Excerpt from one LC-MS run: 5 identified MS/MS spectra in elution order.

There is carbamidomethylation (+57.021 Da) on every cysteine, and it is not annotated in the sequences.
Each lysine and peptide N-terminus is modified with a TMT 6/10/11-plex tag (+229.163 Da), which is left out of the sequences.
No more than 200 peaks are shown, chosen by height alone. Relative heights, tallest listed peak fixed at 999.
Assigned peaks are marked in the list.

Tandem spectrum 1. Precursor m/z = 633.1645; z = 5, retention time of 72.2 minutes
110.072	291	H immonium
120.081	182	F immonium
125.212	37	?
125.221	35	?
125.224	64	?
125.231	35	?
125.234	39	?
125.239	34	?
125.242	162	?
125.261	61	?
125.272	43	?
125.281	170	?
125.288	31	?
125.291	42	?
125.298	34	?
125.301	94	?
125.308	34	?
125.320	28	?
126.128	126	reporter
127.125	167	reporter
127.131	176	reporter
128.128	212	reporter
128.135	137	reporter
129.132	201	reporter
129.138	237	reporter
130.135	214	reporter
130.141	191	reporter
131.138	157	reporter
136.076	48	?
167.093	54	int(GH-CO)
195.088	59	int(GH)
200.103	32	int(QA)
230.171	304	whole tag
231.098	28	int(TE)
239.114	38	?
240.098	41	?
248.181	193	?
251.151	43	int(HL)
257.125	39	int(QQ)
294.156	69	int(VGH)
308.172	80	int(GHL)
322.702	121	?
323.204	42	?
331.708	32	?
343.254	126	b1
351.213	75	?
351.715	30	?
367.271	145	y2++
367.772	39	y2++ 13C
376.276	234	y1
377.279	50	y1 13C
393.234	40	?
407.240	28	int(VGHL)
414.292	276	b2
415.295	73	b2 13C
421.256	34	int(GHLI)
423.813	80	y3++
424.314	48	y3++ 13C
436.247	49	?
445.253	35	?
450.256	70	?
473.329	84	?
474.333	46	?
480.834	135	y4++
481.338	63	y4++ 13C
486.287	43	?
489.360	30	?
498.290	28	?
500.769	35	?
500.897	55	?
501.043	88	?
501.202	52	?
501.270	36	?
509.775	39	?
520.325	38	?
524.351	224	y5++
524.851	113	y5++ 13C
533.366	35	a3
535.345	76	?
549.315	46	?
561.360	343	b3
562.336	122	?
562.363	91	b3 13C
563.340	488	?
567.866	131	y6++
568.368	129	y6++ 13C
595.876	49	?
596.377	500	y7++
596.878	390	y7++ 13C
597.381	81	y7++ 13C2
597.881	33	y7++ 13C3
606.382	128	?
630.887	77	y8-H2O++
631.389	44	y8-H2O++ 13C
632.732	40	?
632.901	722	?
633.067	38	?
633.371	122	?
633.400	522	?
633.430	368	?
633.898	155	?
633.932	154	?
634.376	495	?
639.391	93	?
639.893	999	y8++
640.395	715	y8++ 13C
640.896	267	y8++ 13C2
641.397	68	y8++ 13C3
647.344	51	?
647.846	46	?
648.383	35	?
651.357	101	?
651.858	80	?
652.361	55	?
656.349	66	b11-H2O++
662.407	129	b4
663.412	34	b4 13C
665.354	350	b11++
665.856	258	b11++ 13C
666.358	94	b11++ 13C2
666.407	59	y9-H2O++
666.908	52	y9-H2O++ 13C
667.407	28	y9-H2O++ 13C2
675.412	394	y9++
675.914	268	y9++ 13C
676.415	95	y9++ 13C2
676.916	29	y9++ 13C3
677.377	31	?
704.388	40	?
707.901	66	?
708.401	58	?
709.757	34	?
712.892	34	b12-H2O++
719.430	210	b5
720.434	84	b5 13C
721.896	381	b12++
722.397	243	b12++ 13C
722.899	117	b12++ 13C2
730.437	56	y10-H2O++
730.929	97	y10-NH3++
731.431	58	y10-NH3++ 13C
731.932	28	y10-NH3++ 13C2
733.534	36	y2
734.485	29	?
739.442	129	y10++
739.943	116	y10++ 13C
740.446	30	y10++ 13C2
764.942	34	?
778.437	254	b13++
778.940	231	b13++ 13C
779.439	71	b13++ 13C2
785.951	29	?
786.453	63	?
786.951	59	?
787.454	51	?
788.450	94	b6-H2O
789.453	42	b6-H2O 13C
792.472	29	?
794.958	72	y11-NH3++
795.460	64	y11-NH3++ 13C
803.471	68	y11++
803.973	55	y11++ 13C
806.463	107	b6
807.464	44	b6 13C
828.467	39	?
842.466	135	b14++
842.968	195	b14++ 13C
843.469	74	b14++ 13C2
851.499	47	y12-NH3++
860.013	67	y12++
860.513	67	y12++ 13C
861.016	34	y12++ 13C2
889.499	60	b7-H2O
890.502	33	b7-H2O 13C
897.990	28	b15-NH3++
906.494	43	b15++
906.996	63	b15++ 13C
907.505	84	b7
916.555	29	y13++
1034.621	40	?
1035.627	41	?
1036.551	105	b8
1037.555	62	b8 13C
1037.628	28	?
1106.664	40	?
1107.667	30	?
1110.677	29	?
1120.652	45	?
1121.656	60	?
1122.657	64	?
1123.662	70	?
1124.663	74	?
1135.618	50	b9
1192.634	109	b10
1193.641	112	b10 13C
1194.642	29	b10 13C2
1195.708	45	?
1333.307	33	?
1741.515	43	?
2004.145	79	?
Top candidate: LAFTGSTEVGHLIQQASGSSNLKK with an M+1 precursor
How sure: very high
Also possible: -
Theoretical neutral mass: 3159.7860 Da
Explained intensity: 66%
Residues the ladder does not order: none

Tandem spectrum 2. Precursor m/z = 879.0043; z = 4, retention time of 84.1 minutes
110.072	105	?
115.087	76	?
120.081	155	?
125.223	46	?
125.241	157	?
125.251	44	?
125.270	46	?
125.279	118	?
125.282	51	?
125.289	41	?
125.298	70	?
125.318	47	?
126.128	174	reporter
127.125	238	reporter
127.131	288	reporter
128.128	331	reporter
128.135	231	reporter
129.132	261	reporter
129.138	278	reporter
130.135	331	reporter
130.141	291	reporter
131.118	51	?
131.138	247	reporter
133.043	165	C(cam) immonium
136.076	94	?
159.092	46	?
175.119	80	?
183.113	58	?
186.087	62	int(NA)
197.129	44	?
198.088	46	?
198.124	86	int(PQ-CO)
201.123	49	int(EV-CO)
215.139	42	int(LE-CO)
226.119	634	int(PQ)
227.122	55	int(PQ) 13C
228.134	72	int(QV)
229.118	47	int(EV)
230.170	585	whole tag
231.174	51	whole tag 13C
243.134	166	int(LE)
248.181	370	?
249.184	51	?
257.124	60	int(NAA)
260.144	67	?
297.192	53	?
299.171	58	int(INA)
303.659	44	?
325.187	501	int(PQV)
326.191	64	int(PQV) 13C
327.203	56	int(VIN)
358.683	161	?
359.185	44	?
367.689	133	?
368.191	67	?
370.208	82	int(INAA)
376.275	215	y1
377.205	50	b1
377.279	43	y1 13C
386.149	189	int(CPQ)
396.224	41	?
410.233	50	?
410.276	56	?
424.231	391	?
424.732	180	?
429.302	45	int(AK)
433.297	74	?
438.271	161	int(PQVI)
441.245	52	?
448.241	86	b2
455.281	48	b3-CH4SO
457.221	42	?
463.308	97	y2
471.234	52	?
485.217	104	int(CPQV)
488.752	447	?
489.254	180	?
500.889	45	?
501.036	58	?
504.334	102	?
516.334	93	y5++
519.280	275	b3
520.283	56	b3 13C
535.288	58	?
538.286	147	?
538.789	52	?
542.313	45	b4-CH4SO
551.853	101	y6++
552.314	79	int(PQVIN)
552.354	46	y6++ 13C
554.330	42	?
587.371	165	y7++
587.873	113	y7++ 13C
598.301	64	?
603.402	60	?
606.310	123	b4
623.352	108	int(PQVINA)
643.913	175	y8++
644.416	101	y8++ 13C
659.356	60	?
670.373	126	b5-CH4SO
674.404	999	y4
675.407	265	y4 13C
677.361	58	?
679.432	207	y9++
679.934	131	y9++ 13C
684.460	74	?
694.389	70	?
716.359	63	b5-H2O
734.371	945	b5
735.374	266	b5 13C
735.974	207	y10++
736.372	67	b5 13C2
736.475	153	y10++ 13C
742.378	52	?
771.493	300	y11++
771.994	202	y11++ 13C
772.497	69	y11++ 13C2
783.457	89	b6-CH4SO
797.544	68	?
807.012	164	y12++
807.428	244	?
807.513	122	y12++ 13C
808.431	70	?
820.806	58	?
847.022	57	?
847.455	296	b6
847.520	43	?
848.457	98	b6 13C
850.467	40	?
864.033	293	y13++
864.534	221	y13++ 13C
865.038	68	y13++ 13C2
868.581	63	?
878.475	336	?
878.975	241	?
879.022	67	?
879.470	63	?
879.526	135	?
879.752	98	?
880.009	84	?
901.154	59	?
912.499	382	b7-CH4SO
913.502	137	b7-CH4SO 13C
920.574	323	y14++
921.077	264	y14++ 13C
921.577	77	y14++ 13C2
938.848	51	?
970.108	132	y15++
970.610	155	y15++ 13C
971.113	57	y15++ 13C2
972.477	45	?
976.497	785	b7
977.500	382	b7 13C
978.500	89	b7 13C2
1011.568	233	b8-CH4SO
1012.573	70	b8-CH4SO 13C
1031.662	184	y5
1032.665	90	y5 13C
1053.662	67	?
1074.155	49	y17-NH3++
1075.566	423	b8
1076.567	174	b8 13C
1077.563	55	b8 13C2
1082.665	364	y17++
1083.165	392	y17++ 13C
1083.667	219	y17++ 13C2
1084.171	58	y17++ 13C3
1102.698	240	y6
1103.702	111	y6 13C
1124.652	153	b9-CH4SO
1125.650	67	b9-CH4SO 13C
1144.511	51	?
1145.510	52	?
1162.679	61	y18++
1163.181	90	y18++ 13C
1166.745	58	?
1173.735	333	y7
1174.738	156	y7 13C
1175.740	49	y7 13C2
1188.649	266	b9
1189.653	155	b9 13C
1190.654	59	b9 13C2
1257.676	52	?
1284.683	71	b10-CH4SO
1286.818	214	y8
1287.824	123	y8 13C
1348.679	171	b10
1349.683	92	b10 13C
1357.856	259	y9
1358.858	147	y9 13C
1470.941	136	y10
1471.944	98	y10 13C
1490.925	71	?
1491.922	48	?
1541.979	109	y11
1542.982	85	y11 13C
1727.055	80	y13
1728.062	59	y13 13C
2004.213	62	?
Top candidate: M[Oxidation]AASQLEVLCPQVINAALALAAKPNSK with an M+1 precursor
How sure: very high
Also possible: -
Theoretical neutral mass: 3510.9875 Da
Explained intensity: 75%
Residues the ladder does not order: P11-Q12, P24-N25

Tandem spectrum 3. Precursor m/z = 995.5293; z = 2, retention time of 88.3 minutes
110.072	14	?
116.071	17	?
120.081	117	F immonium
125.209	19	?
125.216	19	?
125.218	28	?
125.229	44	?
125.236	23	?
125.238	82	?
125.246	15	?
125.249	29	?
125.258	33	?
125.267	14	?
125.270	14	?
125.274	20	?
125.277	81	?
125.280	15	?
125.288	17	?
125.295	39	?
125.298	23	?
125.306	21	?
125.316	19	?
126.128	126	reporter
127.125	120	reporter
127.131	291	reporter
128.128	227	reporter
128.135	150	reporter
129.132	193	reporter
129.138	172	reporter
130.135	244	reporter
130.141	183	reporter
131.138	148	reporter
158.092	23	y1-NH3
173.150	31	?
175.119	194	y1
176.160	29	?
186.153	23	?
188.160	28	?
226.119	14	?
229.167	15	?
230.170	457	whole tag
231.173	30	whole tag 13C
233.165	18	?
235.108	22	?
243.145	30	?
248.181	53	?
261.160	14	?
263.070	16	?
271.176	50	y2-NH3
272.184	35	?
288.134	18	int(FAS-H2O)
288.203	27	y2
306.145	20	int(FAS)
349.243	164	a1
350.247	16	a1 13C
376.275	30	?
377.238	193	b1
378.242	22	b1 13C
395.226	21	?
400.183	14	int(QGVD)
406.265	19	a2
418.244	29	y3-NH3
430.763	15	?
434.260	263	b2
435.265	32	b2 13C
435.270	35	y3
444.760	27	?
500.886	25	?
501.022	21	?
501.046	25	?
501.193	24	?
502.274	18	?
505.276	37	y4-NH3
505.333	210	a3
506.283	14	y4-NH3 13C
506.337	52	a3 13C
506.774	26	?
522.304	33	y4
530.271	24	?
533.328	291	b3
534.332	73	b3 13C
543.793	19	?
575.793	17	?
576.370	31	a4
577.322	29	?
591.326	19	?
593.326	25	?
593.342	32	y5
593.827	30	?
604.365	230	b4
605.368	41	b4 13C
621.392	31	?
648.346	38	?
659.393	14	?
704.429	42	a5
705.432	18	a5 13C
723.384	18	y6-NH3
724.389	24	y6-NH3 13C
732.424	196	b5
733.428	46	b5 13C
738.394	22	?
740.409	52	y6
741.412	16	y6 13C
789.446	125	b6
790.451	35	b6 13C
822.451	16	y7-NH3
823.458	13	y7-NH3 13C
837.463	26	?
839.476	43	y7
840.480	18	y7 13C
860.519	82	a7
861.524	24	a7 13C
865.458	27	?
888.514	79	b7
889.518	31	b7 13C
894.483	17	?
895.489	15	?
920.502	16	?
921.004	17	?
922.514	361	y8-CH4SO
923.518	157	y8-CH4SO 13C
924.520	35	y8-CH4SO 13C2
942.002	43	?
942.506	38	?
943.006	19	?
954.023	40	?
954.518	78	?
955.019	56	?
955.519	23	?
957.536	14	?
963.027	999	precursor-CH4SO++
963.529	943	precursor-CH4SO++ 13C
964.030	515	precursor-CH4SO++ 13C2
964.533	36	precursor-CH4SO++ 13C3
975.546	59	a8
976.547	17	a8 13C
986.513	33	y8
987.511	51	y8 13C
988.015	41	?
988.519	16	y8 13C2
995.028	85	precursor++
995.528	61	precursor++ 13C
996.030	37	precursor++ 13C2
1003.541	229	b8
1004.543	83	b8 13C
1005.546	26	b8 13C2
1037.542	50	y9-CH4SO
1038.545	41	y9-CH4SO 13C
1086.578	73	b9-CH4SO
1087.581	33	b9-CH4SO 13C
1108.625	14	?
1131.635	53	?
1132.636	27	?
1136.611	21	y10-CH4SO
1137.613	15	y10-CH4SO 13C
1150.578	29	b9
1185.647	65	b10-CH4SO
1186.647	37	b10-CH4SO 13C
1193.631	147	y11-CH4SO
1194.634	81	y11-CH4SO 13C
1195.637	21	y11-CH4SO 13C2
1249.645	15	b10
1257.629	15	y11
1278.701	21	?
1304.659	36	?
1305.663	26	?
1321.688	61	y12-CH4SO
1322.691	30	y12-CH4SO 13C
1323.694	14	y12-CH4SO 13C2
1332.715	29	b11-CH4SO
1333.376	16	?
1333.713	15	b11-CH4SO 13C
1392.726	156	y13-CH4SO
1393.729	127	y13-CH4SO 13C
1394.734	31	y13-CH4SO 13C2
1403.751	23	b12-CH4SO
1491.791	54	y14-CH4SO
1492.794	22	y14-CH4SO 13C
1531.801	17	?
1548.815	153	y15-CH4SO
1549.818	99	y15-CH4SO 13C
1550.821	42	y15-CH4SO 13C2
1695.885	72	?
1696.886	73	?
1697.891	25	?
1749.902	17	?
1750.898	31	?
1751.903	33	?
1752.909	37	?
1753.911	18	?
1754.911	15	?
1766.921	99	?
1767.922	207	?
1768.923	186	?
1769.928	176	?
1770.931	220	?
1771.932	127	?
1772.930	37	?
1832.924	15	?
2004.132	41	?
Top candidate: FGVAQGVDM[Oxidation]VFASFIR with an M+1 precursor
How sure: very high
Also possible: -
Theoretical neutral mass: 1988.0393 Da
Explained intensity: 75%
Residues the ladder does not order: none

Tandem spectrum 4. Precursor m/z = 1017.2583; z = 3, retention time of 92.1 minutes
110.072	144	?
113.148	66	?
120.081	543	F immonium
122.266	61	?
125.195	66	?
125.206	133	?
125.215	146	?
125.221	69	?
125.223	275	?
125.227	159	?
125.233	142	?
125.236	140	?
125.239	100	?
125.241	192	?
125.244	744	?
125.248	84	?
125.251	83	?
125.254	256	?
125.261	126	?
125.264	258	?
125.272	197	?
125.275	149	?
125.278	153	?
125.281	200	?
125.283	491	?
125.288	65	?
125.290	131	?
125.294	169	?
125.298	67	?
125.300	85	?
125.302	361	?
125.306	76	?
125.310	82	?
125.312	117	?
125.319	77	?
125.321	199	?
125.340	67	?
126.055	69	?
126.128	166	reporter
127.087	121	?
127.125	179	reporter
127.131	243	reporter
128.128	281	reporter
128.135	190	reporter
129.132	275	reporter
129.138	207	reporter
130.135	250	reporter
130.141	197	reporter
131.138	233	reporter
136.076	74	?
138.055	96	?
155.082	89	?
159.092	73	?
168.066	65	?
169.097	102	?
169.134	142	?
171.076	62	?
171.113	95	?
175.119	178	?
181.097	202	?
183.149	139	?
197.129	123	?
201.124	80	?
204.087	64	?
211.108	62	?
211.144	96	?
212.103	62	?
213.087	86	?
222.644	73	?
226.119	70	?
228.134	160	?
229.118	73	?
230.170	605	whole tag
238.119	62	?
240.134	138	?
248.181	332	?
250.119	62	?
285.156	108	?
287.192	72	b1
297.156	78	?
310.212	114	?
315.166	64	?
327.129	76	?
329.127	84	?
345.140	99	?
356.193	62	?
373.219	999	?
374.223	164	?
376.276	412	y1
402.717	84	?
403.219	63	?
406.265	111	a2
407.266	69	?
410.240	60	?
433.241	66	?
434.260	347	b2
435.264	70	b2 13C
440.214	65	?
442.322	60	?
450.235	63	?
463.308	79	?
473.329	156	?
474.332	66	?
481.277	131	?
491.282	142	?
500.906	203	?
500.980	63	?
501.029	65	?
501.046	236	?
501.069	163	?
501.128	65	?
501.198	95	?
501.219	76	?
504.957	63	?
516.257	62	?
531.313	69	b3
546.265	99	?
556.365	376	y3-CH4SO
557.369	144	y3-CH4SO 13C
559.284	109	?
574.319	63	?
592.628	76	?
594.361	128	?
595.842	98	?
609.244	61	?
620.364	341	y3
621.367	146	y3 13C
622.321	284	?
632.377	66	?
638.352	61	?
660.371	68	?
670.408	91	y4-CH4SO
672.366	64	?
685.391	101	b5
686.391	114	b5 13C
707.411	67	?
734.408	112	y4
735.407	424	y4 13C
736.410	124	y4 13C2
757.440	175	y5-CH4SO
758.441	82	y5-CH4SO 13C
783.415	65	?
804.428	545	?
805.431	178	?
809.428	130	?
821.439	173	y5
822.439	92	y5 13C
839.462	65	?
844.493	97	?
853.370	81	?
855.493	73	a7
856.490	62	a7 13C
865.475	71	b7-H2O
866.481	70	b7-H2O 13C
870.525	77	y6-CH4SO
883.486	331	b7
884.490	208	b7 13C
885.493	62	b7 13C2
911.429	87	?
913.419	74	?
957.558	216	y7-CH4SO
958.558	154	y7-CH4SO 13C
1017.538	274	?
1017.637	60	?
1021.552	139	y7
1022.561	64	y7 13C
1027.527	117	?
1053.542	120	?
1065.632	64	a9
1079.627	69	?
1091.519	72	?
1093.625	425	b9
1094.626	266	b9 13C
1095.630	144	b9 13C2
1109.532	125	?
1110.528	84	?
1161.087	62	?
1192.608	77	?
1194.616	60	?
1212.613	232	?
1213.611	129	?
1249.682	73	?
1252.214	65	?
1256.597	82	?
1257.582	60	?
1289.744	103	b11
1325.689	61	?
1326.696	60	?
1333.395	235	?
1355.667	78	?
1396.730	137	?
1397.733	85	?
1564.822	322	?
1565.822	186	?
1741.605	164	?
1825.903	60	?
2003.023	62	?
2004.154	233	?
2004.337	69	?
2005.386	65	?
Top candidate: GFPPGPTPLPVLGNLLNLSLSNPM[Oxidation]K with an M+2 precursor
How sure: high
Also possible: -
Theoretical neutral mass: 3046.7295 Da
Explained intensity: 33%
Residues the ladder does not order: P4-G5, P6-T7, P8-L9, P10-V11, L12-L18, S19-L20, P23-M24

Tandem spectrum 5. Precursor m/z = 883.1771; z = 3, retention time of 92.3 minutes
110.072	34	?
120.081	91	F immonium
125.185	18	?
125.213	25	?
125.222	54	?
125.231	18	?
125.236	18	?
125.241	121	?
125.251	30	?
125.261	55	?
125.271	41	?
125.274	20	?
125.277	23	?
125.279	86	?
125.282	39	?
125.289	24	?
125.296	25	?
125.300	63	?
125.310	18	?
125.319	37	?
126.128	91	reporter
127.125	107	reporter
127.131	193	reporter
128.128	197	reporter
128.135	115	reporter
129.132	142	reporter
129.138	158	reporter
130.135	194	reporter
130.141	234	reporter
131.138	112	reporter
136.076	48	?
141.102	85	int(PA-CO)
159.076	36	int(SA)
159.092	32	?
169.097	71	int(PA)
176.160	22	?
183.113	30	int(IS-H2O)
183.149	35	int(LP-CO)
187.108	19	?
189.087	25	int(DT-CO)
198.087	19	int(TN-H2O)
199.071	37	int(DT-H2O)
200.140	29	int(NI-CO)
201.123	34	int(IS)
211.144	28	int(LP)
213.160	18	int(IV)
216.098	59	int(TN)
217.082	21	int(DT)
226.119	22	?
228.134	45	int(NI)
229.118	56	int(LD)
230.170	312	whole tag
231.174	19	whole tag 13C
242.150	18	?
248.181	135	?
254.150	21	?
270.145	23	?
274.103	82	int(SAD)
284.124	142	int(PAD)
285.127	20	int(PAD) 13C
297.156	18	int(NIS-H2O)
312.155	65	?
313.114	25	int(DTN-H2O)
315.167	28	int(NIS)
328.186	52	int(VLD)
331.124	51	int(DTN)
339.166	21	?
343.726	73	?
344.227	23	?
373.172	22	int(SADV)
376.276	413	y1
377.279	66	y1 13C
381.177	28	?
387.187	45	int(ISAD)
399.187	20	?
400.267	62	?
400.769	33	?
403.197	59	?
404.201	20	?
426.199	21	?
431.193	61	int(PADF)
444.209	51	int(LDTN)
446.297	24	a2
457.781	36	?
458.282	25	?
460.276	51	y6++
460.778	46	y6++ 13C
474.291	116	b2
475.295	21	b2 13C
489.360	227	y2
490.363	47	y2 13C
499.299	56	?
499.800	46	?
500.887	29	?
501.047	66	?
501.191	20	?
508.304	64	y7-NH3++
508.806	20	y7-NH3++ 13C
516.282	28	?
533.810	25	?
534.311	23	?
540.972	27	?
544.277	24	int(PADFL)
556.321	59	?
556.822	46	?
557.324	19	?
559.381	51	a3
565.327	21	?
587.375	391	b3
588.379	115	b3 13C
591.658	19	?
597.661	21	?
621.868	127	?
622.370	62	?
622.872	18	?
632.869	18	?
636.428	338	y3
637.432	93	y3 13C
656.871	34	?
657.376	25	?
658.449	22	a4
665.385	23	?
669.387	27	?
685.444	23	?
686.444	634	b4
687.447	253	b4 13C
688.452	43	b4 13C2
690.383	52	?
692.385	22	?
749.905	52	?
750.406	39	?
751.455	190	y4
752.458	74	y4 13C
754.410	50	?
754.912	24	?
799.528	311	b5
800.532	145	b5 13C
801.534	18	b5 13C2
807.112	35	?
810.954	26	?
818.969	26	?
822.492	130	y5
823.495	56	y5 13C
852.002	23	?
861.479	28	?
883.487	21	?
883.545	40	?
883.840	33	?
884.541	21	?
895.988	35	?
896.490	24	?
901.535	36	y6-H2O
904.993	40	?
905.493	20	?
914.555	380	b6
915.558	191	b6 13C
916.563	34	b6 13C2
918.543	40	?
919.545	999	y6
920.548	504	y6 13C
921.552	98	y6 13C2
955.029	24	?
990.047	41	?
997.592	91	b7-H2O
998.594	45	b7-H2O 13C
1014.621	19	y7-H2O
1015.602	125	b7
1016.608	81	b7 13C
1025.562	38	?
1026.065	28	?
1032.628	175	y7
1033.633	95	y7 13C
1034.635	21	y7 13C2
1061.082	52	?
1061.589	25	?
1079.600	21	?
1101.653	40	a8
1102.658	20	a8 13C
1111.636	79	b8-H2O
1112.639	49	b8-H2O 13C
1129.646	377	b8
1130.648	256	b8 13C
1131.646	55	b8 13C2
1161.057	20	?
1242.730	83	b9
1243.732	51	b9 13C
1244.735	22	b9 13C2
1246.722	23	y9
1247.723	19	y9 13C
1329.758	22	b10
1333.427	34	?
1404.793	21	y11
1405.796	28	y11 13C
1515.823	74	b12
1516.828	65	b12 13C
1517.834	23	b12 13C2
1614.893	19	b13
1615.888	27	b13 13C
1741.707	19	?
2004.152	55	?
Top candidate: PFIVLDTNISADVLPADFLK with an M+1 precursor
How sure: very high
Also possible: -
Theoretical neutral mass: 2645.5086 Da
Explained intensity: 77%
Residues the ladder does not order: P1-F2

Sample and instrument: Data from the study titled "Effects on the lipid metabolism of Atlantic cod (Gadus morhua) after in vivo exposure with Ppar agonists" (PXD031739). Species of origin: Gadus morhua. Sample conditions: material: liver. Protease used: trypsin. MS/MS on Q Exactive, fragmentation by HCD.